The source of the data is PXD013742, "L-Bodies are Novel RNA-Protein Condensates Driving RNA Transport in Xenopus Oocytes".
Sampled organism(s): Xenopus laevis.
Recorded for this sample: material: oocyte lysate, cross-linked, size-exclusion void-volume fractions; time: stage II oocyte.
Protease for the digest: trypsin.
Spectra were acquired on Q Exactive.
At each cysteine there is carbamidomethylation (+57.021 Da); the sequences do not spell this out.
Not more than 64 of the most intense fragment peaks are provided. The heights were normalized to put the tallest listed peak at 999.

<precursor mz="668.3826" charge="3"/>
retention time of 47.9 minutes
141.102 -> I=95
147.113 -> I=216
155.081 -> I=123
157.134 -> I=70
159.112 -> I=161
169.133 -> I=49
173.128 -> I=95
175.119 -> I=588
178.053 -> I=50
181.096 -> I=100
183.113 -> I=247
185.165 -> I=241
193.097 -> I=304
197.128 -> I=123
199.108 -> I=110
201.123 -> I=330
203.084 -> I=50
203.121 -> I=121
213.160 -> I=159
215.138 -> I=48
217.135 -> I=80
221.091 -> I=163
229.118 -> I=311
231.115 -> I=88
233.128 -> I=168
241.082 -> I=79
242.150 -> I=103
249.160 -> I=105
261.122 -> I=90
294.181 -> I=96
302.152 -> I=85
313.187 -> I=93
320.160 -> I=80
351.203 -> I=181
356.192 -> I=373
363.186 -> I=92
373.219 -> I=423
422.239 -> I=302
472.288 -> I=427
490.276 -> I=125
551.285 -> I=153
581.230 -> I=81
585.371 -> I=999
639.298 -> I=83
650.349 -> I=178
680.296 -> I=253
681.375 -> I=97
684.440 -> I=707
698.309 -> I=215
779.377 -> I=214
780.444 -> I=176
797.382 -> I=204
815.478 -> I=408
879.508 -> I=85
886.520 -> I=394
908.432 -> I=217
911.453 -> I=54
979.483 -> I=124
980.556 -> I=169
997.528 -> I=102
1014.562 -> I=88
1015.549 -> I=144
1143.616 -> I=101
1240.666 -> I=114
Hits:
1. LDLKKDYIQAMVIVPTR [secure, 99%]
Modifications: none
Elemental formula: C91H155N23O25S
Precursor error: -1.3 ppm
Bond coverage: 8 of 16
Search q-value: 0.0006
Protein: RNA helicase (ddx6.S, A0A310UBP8)
Protein's organism: Xenopus laevis
Assignments:
141.102 -> I=95 <unassigned>
147.113 -> I=216 <unassigned>
155.081 -> I=123 <unassigned>
157.134 -> I=70 <unassigned>
159.112 -> I=161 <unassigned>
169.133 -> I=49 <internal-VP-CO>
173.128 -> I=95 <unassigned>
175.119 -> I=588 <y1>
178.053 -> I=50 <unassigned>
181.096 -> I=100 <internal-PT-H2O>
183.113 -> I=247 <unassigned>
185.165 -> I=241 <internal-VI-CO>
193.097 -> I=304 <unassigned>
197.128 -> I=123 <internal-VP>
199.108 -> I=110 <internal-PT>
201.123 -> I=330 <a2>
203.084 -> I=50 <internal-AM>
203.121 -> I=121 <internal-MV-CO>
213.160 -> I=159 <internal-VI>
215.138 -> I=48 <unassigned>
217.135 -> I=80 <unassigned>
221.091 -> I=163 <unassigned>
229.118 -> I=311 <b2>
231.115 -> I=88 <internal-MV>
233.128 -> I=168 <unassigned>
241.082 -> I=79 <unassigned>
242.150 -> I=103 <internal-IQ>
249.160 -> I=105 <unassigned>
261.122 -> I=90 <unassigned>
294.181 -> I=96 <unassigned>
302.152 -> I=85 <internal-AMV>
313.187 -> I=93 <internal-IQA>
320.160 -> I=80 <unassigned>
351.203 -> I=181 <unassigned>
356.192 -> I=373 <y3-NH3>
363.186 -> I=92 <unassigned>
373.219 -> I=423 <y3>
422.239 -> I=302 <unassigned>
472.288 -> I=427 <y4>
490.276 -> I=125 <unassigned>
551.285 -> I=153 <unassigned>
581.230 -> I=81 <unassigned>
585.371 -> I=999 <y5>
639.298 -> I=83 <unassigned>
650.349 -> I=178 <unassigned>
680.296 -> I=253 <unassigned>
681.375 -> I=97 <unassigned>
684.440 -> I=707 <y6>
698.309 -> I=215 <unassigned>
779.377 -> I=214 <unassigned>
780.444 -> I=176 <unassigned>
797.382 -> I=204 <unassigned>
815.478 -> I=408 <y7>
879.508 -> I=85 <y15-NH3++>
886.520 -> I=394 <y8>
908.432 -> I=217 <unassigned>
911.453 -> I=54 <unassigned>
979.483 -> I=124 <unassigned>
980.556 -> I=169 <unassigned>
997.528 -> I=102 <unassigned>
1014.562 -> I=88 <unassigned>
1015.549 -> I=144 <unassigned>
1143.616 -> I=101 <unassigned>
1240.666 -> I=114 <unassigned>